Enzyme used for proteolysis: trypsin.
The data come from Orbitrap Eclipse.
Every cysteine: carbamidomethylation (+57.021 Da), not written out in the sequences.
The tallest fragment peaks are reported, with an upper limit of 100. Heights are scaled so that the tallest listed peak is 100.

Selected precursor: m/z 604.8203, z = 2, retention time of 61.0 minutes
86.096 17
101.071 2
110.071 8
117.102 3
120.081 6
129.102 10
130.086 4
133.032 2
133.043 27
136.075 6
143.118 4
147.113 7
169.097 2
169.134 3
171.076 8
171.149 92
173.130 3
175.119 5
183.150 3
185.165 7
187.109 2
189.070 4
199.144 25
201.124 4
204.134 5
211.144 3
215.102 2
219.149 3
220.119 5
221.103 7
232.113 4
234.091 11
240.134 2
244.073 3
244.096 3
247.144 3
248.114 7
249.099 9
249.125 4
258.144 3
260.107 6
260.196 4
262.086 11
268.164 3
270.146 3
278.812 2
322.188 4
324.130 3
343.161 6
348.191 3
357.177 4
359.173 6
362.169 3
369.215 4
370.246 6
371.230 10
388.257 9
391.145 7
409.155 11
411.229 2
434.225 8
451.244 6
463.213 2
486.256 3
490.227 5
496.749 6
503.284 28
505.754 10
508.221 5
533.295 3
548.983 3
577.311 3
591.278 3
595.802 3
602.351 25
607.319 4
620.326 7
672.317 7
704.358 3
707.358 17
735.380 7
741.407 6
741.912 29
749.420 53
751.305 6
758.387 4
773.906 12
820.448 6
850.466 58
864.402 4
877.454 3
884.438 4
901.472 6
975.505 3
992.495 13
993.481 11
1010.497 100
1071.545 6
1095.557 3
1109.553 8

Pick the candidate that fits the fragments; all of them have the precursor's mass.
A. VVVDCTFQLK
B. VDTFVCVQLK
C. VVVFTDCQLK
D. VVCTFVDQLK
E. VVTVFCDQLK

D fits best.

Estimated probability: 99%
Fragment ions:
86.096,imm. L/I
101.071,imm. Q
120.081,imm. F
129.102,y1-H2O+
130.086,y1-NH3+
133.043,imm. C(cam)
147.113,y1+
171.149,a2+
187.109,int VD-CO
199.144,b2+
215.102,int VD
219.149,int FV-CO
232.113,int VC-CO
234.091,int CT-CO
244.073,int CT-H2O
247.144,int FV
249.125,int TF
260.107,int VC
260.196,y2+
262.086,int CT
343.161,int VDQ
348.191,int TFV
357.177,int DQL
359.173,b3+
362.169,int FVD
370.246,y3-H2O+
371.230,y3-NH3+
388.257,y3+
391.145,int CTF-H2O
409.155,int CTF
486.256,y4-NH3+
490.227,int FVDQ
496.749,y8-H2O++
503.284,y4+
505.754,y8++
508.221,int VCTF
602.351,y5+
749.420,y6+
850.466,y7+
992.495,y8-H2O+
993.481,y8-NH3+
1010.497,y8+
1109.553,y9+